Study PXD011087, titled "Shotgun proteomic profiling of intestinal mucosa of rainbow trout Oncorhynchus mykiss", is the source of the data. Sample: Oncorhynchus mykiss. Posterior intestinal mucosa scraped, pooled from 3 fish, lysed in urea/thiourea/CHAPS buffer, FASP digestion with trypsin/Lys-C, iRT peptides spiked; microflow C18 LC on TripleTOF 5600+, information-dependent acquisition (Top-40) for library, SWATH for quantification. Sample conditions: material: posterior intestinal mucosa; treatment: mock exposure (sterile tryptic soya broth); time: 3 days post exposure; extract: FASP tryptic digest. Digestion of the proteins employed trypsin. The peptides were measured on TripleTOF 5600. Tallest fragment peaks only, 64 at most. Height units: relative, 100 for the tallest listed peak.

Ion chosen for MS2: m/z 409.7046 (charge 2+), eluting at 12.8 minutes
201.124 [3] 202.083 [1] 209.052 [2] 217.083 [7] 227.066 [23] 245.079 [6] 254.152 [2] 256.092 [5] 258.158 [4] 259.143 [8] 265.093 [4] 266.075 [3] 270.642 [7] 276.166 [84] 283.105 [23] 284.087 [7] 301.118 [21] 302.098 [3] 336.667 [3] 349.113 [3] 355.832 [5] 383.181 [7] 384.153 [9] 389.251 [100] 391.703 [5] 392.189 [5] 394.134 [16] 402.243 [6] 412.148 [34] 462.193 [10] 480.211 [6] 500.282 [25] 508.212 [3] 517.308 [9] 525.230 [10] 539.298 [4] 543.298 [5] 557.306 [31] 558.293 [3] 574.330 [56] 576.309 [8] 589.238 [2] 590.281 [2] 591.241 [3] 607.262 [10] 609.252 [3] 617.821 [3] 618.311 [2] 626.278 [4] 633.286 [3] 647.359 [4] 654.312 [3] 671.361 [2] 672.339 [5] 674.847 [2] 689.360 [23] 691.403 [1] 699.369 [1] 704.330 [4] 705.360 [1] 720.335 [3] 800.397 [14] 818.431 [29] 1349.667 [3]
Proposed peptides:
* EDGQLTR [0.99]
Modified residues: none; Formula: C32H55N11O14; Theoretical neutral mass: 817.3930 Da; Mass error: +2.0 ppm; Bond coverage: 5 of 6; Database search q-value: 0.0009; Stretches of unproven order: T6-R7
Assigned peaks:
mz,ion
217.083,a2
227.066,b2-H2O
245.079,b2
258.158,y2-H2O
259.143,y2-NH3
276.166,y2
284.087,b3-H2O
302.098,b3
336.667,y6-NH3 2+
389.251,y3
412.148,b4-H2O
500.282,y4-NH3
517.308,y4
525.230,b5-H2O
557.306,y5-NH3
574.330,y5
626.278,b6-H2O
689.360,y6